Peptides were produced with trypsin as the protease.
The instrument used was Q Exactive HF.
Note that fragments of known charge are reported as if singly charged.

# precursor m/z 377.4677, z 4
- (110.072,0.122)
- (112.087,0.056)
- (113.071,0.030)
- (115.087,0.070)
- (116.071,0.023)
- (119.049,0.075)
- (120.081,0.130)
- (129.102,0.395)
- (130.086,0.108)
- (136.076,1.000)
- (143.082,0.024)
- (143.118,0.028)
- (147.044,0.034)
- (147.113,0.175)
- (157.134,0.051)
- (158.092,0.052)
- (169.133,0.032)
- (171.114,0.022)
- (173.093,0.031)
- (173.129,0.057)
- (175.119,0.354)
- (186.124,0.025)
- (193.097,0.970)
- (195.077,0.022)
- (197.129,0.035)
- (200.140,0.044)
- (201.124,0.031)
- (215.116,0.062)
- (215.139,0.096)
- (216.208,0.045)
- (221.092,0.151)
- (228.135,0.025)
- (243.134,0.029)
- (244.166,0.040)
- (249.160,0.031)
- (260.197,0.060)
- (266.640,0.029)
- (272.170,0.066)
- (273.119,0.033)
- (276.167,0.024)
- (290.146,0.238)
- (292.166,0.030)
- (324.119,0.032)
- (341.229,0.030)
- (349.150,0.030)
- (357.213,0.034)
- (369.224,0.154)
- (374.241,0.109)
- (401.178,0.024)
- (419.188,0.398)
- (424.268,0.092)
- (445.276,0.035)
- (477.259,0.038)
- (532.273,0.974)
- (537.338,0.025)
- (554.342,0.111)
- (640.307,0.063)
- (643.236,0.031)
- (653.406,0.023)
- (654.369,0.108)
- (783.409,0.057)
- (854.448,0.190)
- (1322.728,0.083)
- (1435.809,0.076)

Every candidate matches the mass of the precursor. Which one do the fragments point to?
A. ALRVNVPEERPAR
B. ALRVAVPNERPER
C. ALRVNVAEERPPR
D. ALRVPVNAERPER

C (ALRVNVAEERPPR). Number of matched b and y ions: 8 for A, 4 for B, 12 for C and 4 for D.

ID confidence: 99%
Fragment matches: Imm-R-NH3 at 112.087, a2 at 157.134, y1-NH3 at 158.092, y1 at 175.119, y2 at 272.170, b3 at 341.229, y3 at 369.224, y8++ at 477.259, b5 at 554.342, b6 at 653.406, y5 at 654.369, y6 at 783.409, y7 at 854.448, y11 at 1322.728, y12 at 1435.809